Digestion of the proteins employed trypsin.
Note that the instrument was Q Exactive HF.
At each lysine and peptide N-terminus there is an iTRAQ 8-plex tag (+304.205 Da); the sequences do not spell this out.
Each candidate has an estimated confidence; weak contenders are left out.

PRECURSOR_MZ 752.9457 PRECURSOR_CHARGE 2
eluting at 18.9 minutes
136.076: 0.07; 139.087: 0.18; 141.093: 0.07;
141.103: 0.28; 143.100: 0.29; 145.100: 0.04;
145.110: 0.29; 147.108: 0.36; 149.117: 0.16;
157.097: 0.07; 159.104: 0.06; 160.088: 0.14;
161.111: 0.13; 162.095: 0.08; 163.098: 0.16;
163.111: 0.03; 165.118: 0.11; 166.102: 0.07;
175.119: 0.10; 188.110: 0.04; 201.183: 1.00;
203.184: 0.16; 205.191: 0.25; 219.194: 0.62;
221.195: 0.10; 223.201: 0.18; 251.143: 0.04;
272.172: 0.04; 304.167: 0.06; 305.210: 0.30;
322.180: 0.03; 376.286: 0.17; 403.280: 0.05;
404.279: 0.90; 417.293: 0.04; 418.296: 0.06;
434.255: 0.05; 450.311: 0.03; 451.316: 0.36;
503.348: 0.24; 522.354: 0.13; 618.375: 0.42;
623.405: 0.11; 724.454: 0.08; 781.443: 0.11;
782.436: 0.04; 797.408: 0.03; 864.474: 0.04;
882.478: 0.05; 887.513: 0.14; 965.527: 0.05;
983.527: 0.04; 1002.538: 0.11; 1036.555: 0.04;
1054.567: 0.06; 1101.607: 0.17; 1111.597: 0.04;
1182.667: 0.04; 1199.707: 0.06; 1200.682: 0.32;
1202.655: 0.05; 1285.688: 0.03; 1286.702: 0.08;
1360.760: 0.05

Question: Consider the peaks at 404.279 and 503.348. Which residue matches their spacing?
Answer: The peaks are 99.069 apart, matching valine (V) with residue mass 99.068.

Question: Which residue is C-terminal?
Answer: Lysine, symbol K.

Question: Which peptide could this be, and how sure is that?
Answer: VVDYTTAK - near certain, 99%

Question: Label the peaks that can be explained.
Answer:
y1: 451.316
y2: 522.354
y3: 623.405
y4: 724.454
y5: 887.513
y6: 1002.538
y7: 1101.607
b1: 404.279
b2: 503.348
b3: 618.375
b4: 781.443
b5: 882.478
b6: 983.527
b7: 1054.567
b5-H2O: 864.474
b6-H2O: 965.527
b7-H2O: 1036.555
a1: 376.286
immonium Y: 136.076
whole tag: 305.210